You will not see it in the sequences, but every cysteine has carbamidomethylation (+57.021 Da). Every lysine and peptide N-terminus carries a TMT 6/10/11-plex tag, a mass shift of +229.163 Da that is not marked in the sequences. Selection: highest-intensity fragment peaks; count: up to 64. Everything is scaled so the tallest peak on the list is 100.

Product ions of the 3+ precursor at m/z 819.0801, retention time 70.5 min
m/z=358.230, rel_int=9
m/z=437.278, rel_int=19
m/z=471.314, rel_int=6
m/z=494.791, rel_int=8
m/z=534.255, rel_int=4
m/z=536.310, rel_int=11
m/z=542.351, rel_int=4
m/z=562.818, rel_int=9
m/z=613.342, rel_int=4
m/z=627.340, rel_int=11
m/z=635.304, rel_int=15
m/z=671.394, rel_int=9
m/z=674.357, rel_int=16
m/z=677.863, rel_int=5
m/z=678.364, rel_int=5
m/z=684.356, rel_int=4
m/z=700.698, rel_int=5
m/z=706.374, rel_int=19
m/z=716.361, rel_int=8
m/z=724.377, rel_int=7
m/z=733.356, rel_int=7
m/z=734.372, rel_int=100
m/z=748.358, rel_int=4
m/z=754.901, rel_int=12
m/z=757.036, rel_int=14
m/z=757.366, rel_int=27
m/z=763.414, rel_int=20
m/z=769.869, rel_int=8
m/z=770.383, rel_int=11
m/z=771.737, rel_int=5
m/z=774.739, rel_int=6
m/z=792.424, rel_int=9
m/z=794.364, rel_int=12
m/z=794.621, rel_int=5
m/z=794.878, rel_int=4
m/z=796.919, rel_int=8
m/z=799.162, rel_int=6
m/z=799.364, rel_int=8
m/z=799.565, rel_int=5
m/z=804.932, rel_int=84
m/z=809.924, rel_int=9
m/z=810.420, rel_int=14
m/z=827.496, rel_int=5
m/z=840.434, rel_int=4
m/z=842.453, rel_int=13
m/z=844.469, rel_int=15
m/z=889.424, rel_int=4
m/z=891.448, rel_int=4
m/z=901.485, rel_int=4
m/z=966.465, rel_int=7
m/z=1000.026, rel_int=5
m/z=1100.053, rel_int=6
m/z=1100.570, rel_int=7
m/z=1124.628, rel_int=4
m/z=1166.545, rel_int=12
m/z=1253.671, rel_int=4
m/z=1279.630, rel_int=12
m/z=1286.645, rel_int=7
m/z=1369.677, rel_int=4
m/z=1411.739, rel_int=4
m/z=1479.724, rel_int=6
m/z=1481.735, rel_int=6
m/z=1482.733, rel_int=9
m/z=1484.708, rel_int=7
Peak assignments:
437.278 → y5(2+)
494.791 → y6(2+)
536.310 → y7-H3PO4(2+)
674.357 → b4
770.383 → b5-H2O
842.453 → y13-H3PO4(2+)
891.448 → y13(2+)
901.485 → b6
1000.026 → y16-H3PO4(2+)
1286.645 → b10
1369.677 → b11-H3PO4
1479.724 → y10-H2O
1484.708 → b12-H3PO4
Top candidate: ESIDNLGNVDT[+79.9663]DNNIKR
Estimated confidence: high
Monoisotopic mass: 2454.2157 Da | Explained intensity: 16% | Backbone bonds with an ion: 5 of 16 | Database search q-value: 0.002 | Species: Plasmodium falciparum | Observed mass: 2454.218 Da | Order not shown by the fragments: E1-D4, N5-L6, G7-D10, N13-R17

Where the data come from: The material is from Plasmodium falciparum 3D7. Recorded for this sample: strain: 3D7 DiCre PP7-HA:loxP; material: schizonts (saponin-lysed parasite pellet); medium: RPMI 1640 with Albumax II in human erythrocytes; extract: SMOAC phosphopeptide enrichment, basic reversed-phase fractionation; tmt channels: vehicle (DMSO) vs rapamycin-induced PP7 disruption, 5 each; fraction: fraction 4. Peptides were produced with trypsin as the protease. The fragmentation method was CID, and the measurements were made on Orbitrap Eclipse.